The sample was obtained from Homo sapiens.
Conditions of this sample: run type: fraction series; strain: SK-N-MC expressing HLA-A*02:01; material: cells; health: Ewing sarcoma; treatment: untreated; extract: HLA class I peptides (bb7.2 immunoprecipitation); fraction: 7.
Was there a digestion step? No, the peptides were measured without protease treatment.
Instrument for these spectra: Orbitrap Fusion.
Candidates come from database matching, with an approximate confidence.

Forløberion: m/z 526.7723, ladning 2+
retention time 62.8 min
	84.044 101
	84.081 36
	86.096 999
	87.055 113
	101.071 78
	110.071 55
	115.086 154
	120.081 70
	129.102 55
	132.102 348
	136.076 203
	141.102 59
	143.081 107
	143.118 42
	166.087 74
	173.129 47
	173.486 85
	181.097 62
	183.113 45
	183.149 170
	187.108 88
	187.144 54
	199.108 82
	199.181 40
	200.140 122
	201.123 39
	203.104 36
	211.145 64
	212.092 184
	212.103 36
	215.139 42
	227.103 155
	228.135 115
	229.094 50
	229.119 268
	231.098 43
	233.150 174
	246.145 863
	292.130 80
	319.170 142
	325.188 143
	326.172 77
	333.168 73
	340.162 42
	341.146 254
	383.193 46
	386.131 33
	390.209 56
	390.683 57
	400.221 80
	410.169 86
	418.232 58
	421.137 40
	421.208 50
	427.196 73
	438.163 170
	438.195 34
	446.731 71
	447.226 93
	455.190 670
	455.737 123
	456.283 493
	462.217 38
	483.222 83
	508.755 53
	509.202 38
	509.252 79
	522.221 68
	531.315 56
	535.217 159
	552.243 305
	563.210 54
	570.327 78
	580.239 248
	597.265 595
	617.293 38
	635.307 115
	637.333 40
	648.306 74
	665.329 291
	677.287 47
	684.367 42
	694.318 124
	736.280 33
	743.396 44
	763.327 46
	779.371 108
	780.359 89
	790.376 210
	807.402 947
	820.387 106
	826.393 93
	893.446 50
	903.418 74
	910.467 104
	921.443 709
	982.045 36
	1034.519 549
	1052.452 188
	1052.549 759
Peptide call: AAPENNPINL
Match confidence: high, 99%
Chemical formula: C45H73N13O16
Calculated monoisotopic mass: 1051.5298 Da
Mass error: +0.2 ppm
Explained intensity: 59%
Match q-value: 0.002
Taxon: Homo sapiens
Labelled peaks: 84.04 (immonium E-H2O), 86.10 (immonium L/I), 87.06 (immonium N), 115.09 (a2), 132.10 (y1), 143.08 (b2), 183.15 (internal PI-CO), 199.11 (internal PE-CO), 211.15 (internal PI), 212.10 (internal NP), 227.10 (internal PE), 228.14 (y2-H2O), 229.09 (internal NN), 229.12 (y2-NH3), 246.15 (y2), 325.19 (internal NPI), 341.15 (internal PEN), 455.19 (internal PENN), 456.28 (y4), 483.22 (b5), 552.24 (internal PENNP), 570.33 (y5), 580.24 (b6-NH3), 597.27 (b6), 665.33 (internal PENNPI), 677.29 (b7-NH3), 684.37 (y6), 694.32 (b7), 790.38 (b8-NH3), 807.40 (b8), 893.45 (y8-NH3), 910.47 (y8), 921.44 (b9)
Further peaks fit a co-eluting peptide: YQTEIGQTL/2 at m/z 526.77, with 233.15 (y2), 292.13 (b2), 418.23 (y4), 522.22 (b4), 531.32 (y5), 635.31 (b5), 820.39 (b7)